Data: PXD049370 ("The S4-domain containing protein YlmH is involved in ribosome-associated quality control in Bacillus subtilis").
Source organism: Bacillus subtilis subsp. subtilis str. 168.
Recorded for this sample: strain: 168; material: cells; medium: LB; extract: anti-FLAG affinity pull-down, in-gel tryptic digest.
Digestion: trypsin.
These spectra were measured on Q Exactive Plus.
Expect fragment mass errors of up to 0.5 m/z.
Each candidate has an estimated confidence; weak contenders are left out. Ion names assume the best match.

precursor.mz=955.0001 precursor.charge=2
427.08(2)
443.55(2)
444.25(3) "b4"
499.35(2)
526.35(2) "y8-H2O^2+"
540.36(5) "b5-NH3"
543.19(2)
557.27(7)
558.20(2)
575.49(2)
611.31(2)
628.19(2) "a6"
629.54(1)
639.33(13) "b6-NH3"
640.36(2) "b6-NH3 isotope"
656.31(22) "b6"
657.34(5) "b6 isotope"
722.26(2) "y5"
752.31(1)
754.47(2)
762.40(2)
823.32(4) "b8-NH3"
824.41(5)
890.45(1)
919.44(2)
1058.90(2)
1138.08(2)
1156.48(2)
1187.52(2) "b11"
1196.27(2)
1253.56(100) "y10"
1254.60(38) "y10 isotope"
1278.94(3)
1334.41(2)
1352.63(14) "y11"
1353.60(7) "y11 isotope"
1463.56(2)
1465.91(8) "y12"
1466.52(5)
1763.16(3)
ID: NCLLLVPSEFAFEWIK (99%)
PTMs: none | Molecular formula: C92H137N19O23S | Calculated mass: 1907.9855 Da | Matched intensity: 80% | Bonds covered: 4 of 15 | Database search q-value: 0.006 | From protein: Replication initiation factor RepA (repA, Q84BM6) | Location: 302-317 | Protein's organism: Bacillus subtilis | Neutral mass: 1907.986 Da | Order not shown by the fragments: N1-L4, P7-A11, F12-K16